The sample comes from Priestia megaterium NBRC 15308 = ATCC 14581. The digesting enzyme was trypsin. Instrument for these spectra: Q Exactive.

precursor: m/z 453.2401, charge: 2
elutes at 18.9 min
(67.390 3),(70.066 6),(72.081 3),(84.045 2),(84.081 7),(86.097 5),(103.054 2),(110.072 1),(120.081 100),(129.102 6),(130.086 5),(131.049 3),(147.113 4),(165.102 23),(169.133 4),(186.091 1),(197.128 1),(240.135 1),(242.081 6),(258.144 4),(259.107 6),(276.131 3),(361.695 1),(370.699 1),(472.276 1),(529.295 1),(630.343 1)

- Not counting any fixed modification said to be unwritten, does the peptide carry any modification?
  No modifications to list.

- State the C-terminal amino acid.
  Residue: lysine (K).

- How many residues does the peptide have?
  Peptide length = 8 residues.

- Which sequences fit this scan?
  1) FQTGPVEK, probability 0.99

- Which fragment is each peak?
  Imm-P 70.066 | Imm-V 72.081 | Imm-E-H2O 84.045 | Imm-K-NH3 84.081 | Imm-F 120.081 | y1-H2O 129.102 | y1-NH3 130.086 | y1 147.113 | internal PV-CO 169.133 | internal PV 197.128 | y2-H2O 258.144 | b2-NH3 259.107 | b2 276.131 | y7-H2O 2+ 370.699 | y4 472.276 | y5 529.295 | y6 630.343

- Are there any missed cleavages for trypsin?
  It has none.

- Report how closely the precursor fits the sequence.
  The calculated m/z is 453.2400, so the error is +0.2 ppm.